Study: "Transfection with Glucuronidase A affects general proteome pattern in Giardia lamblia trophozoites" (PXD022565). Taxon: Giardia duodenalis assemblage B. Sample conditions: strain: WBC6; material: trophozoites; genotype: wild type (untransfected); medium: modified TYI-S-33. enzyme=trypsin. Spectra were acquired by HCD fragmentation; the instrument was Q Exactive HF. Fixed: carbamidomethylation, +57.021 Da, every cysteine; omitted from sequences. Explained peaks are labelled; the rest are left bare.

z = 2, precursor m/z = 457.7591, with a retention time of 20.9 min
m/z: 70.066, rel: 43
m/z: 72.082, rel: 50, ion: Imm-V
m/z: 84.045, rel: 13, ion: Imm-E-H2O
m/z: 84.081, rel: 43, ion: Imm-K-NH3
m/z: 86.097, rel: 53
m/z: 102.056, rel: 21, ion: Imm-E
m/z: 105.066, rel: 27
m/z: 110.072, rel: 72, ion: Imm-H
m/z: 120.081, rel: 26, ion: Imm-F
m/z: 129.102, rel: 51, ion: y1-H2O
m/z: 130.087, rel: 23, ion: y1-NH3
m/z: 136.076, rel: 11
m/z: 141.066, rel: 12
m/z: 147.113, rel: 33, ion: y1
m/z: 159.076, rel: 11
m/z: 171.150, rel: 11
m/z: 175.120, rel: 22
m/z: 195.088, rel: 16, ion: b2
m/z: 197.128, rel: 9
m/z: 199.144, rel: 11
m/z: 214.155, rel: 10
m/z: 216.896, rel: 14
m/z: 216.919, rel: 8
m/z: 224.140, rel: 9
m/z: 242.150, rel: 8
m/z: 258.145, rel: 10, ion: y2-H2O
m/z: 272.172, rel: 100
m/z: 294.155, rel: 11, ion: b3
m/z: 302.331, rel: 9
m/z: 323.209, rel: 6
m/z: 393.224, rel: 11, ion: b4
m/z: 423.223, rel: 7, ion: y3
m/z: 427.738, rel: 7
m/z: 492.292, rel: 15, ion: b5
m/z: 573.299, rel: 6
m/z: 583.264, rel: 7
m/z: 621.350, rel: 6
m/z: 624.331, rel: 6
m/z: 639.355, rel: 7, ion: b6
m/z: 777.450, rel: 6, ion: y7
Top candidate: HGVVVFEK (0.99)
Monoisotopic mass: 913.5022 Da | Error: +1.6 ppm | Explained intensity: 50% | Cleavages seen: 7 of 7